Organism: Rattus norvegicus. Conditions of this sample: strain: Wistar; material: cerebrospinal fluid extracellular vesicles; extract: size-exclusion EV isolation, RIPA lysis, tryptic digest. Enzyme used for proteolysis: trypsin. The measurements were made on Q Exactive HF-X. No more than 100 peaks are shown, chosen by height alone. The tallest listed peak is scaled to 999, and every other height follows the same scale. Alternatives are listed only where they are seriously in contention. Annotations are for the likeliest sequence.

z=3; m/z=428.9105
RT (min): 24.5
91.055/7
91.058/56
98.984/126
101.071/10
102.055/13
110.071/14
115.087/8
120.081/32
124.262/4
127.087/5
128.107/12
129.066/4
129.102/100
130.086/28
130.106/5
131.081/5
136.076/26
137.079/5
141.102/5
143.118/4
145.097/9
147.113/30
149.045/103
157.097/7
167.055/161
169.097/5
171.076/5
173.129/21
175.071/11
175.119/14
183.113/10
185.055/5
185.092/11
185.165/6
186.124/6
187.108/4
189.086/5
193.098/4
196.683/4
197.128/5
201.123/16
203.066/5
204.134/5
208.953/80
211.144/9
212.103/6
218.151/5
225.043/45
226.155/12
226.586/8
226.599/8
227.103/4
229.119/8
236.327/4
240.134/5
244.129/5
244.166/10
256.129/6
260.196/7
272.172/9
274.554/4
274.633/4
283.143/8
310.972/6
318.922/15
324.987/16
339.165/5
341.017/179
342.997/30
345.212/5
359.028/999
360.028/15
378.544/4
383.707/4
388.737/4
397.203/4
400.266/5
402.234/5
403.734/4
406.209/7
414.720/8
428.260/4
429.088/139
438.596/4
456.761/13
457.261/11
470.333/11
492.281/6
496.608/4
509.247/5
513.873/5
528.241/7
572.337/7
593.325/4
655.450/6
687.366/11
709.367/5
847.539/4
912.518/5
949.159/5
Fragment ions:
| m/z | ion |
|---|---|
| 147.113 | y1 |
| 345.212 | y3 |
| 402.234 | y4 |
| 572.337 | y6 |
| 687.366 | y7 |
| 912.518 | y9 |
| 456.761 | y9^2+ |
| 492.281 | y10^2+ |
| 593.325 | y12^2+ |
| 201.123 | b2 |
| 129.102 | y1-H2O |
| 130.086 | y1-NH3 |
| 183.113 | b2-H2O |
| 173.129 | a2 |
| 130.106 | y1-H2O isotope |
| 457.261 | y9^2+ isotope |
Possible sequences:
1) VTTAPKN[+0.9840]GLGPTK, 0.75
Neutral mass: 1283.710 Da